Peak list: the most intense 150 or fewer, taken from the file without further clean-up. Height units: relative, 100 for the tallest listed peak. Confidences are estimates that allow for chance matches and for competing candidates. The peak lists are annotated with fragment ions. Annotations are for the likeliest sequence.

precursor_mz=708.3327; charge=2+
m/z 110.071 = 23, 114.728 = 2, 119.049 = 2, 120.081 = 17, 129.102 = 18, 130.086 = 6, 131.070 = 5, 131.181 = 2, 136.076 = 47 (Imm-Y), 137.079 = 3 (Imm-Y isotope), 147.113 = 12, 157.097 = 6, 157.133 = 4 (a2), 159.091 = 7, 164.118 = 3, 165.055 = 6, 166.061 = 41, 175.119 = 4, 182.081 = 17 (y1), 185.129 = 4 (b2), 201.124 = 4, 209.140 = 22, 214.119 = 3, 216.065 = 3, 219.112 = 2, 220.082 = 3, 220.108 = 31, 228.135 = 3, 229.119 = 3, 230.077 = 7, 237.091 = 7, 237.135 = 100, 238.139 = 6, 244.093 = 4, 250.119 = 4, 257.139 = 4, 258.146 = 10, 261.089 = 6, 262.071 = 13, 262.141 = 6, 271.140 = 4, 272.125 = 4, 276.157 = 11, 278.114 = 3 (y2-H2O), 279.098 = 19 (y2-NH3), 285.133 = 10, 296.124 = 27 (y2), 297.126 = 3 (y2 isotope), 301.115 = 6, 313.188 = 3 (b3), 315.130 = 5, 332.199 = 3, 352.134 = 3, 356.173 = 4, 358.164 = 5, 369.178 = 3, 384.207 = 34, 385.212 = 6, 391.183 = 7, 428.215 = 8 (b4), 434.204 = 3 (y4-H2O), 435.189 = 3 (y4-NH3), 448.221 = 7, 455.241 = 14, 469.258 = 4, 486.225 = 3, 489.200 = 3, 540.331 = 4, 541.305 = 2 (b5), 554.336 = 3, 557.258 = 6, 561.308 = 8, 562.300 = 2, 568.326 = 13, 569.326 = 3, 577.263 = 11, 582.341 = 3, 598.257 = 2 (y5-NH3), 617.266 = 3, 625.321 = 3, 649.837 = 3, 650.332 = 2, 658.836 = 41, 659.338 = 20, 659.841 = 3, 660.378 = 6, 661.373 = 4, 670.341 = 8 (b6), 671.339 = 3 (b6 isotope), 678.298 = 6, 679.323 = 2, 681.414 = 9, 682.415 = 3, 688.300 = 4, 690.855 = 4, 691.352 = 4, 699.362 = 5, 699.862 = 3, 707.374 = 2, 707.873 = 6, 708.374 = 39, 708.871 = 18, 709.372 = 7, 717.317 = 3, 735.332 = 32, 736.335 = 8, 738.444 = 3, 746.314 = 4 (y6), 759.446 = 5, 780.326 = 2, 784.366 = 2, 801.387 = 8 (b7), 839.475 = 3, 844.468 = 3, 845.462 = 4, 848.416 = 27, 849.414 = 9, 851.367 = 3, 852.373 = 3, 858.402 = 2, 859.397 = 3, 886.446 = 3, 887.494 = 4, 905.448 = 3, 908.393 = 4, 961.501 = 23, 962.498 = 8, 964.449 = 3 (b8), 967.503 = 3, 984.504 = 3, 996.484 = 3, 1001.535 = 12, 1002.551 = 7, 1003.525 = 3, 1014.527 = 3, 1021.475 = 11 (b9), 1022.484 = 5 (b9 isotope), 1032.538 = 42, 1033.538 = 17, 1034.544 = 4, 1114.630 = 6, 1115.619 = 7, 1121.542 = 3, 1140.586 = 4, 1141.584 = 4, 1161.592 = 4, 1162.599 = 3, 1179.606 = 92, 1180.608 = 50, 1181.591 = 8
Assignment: IAQDLEMYGVNY
Match confidence: 90%
Molecular formula: C63H94N14O21S | Calculated monoisotopic mass: 1414.6439 Da | Mass error: +4.9 ppm | Precursor neutral mass: 1414.651 Da | Cleavage: one end was not made by the enzyme | Order not fixed by the main ion series: I1-A2

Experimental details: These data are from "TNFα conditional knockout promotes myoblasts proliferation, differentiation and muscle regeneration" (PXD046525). The analysed material came from Mus musculus. Experimental condition: material: primary myoblasts; genotype: floxed control (Tnf flox); time: 2 days differentiation; extract: cytoplasmic protein fraction. enzyme=trypsin. The instrument was Orbitrap Exploris 480, and the fragmentation method was HCD.